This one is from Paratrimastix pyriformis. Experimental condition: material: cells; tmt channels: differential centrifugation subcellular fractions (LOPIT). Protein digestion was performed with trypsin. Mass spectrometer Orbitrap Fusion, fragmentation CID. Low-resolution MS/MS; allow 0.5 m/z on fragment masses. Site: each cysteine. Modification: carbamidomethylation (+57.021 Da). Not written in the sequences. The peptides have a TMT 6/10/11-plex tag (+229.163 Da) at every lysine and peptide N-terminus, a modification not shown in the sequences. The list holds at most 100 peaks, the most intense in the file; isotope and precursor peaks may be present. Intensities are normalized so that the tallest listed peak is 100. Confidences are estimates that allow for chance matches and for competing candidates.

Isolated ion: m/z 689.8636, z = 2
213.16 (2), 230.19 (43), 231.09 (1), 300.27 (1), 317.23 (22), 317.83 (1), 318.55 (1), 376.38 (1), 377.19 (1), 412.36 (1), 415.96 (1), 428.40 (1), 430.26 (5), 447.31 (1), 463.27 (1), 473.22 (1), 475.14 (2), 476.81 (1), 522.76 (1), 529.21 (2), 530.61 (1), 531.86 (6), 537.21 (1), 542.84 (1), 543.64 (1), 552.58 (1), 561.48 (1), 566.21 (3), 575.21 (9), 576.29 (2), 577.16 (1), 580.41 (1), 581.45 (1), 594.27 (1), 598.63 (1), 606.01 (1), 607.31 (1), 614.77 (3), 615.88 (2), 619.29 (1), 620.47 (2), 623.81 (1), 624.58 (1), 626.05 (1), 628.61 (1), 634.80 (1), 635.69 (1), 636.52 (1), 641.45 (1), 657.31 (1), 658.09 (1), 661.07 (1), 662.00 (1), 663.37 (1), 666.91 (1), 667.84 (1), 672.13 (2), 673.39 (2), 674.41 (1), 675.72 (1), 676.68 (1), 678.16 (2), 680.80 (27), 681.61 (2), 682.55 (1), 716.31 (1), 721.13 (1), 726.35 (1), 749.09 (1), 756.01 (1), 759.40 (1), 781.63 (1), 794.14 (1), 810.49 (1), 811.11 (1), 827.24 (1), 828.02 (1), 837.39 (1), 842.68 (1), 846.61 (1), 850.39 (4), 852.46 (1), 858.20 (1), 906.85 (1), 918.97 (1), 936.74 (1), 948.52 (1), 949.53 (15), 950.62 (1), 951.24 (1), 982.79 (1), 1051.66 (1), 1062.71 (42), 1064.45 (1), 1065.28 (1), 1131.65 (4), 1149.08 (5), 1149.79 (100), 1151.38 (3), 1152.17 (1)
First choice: WGFTEVLSPN
Certainty: near certain, 99%
Formula: C62[13C]4H96N13[15N]O18 | Error: -0.4 ppm | Explained intensity: 75% | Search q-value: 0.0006 | Protein's organism: Paratrimastix pyriformis | Observed mass: 1377.713 Da | Residues the ladder does not order: W1-E5, P9-N10
Fragment annotation:
* 230.19 = y2
* 317.23 = y3
* 430.26 = y4
* 529.21 = y5
* 850.39 = b5
* 949.53 = b6
* 1062.71 = b7
* 1149.79 = b8
* 213.16 = y2-NH3
* 1131.65 = b8-H2O
* 680.80 = prec-H2O²⁺
* 950.62 = b6 M+1